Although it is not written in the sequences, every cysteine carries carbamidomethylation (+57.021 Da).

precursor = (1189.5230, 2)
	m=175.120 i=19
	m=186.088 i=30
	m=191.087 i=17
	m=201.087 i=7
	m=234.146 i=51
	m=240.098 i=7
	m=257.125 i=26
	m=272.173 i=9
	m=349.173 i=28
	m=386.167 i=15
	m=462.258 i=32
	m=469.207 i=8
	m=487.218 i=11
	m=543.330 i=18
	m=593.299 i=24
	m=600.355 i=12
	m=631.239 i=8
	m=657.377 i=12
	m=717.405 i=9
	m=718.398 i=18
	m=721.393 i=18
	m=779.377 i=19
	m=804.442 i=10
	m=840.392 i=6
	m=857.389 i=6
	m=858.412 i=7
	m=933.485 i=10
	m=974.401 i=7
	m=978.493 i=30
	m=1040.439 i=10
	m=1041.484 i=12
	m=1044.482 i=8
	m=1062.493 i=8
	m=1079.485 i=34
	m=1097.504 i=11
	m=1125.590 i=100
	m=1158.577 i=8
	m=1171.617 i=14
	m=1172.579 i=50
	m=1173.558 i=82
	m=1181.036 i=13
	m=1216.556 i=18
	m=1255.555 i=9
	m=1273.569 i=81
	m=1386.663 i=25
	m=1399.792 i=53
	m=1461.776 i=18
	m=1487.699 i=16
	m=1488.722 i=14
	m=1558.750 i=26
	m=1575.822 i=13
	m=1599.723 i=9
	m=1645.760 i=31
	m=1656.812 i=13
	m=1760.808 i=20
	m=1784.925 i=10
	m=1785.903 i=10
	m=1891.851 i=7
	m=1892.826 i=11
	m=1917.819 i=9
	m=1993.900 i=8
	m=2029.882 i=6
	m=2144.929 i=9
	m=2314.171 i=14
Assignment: NAAETMDSATIGHGNEWMLDSK, 0.99
Mods: none | Monoisotopic mass: 2377.0315 Da | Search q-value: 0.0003 | Protein: L,D-transpeptidase LppS (lppS2, A0ABY3YUX6) | Location: 285-306 | Species: Streptomyces rimosus | Stretches of unproven order: N1-A2, G14-E16, S21-K22
Fragment assignments: 186.088 = b2; 201.087 = int. AE; 234.146 = y2; 240.098 = b3-NH3; 257.125 = b3; 349.173 = y3; 386.167 = b4; 462.258 = y4; 469.207 = b5-H2O; 487.218 = b5; 593.299 = y5; 779.377 = y6; 974.401 = b10-H2O; 1079.485 = y9; 1216.556 = y10; 1255.555 = y11-H2O; 1273.569 = y11; 1386.663 = y12; 1487.699 = y13; 1558.750 = y14; 1645.760 = y15; 1760.808 = y16; 1891.851 = y17; 2029.882 = b19; 2144.929 = b20

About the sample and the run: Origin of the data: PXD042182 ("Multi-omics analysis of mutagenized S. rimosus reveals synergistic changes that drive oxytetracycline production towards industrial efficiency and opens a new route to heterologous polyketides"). The sample is from Streptomyces rimosus subsp. rimosus. Proteolytic enzyme: trypsin. Mass spectrometer used: Q Exactive HF. Peaks come from MaxQuant's processed lists, in which most multiply charged fragments are given as 1+.